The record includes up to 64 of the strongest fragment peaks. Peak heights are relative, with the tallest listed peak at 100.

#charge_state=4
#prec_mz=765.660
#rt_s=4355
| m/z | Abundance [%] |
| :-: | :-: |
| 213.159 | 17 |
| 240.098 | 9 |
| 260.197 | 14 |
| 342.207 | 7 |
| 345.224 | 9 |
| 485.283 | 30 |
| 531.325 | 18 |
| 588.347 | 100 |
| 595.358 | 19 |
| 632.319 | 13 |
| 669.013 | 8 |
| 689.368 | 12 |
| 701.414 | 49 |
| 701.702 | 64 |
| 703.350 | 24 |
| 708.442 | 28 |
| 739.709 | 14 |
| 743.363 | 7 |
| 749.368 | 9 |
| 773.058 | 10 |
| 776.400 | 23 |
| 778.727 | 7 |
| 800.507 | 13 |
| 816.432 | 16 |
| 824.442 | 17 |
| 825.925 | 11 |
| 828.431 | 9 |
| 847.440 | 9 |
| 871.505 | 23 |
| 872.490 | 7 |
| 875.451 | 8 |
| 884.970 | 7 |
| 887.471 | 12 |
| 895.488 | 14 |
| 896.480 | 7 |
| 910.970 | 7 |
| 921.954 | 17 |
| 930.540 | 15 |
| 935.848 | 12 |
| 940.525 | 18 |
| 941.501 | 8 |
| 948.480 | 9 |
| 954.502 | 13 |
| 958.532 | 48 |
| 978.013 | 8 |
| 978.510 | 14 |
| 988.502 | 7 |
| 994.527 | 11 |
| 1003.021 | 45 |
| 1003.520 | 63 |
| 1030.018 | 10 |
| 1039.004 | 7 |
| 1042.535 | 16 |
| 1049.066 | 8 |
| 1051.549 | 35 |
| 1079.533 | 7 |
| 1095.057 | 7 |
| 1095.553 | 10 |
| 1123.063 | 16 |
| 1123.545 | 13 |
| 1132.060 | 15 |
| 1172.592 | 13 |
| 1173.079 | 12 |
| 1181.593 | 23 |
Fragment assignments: y2+ (260.197) | b5+ (595.358) | y17+++ (669.013) | b6+ (708.442) | y13++ (825.925) | b7+ (871.505) | y14++ (875.451) | y15++ (910.970) | a8+ (930.540) | b8-H2O+ (940.525) | b17++ (941.501) | y16++ (954.502) | b8+ (958.532) | y17-NH3++ (994.527) | y17++ (1003.021) | y17++ isotope (1003.520) | y18-H2O++ (1042.535) | y18++ (1051.549) | y19++ (1095.057) | y19++ isotope (1095.553)
Best hit: LREPVLYSPPSAVFVEPNRNEYLELK (confidence 90%)
PTMs: none
Formula: C141H219N35O41
Matched intensity: 36%
Bond coverage: 11 of 25
From protein: SLIT and NTRK-like protein 5 (SLITRK5, O94991)
Protein positions: 911-936
Organism: Homo sapiens
Precursor neutral mass: 3058.611 Da

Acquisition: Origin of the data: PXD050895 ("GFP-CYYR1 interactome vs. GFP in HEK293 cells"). Organism of origin: Homo sapiens. Sample conditions: strain: HEK293; material: cell lysate; extract: GFP-Trap affinity pull-down. The digesting enzyme was trypsin. Fragment spectra were generated by HCD and measured on Q Exactive HF-X.